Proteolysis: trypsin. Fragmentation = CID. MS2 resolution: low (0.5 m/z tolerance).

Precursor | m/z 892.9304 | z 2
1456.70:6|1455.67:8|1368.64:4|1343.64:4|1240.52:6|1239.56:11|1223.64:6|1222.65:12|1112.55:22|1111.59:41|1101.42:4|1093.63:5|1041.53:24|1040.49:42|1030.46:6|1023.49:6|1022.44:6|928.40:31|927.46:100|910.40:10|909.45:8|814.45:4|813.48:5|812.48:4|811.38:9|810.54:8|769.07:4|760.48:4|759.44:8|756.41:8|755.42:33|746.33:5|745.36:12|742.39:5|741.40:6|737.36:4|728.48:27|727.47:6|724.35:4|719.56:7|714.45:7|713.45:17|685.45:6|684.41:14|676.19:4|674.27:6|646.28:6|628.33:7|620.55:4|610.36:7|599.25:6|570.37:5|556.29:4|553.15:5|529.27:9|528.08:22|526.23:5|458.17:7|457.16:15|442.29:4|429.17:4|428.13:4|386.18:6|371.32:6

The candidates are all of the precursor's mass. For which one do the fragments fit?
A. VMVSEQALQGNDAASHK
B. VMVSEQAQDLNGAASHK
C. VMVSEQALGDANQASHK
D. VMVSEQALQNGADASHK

Option C. Matching the b and y ions to the spectrum gives 17 for A, 17 for B, 19 for C and 17 for D.

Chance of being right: 99%
Labelled peaks: 371.32 y3 | 442.29 y4 | 556.29 y11++ | 570.37 y5 | 646.28 a6 | 674.27 b6 | 684.41 y6 | 685.45 y6 13C | 727.47 b7-H2O | 728.48 y14++ or b7-NH3 | 737.36 y7-H2O | 745.36 b7 | 746.33 b7 13C | 755.42 y7 | 756.41 y7 13C | 909.45 y9-H2O | 910.40 y9-NH3 | 927.46 y9 | 928.40 y9 13C | 1022.44 y10-H2O | 1030.46 b10 | 1040.49 y10 | 1041.53 y10 13C | 1093.63 y11-H2O | 1101.42 b11 | 1111.59 y11 | 1112.55 y11 13C | 1222.65 y12-NH3 | 1223.64 y12-NH3 13C | 1239.56 y12 | 1240.52 y12 13C | 1343.64 b13 | 1368.64 y13 | 1455.67 y14 | 1456.70 y14 13C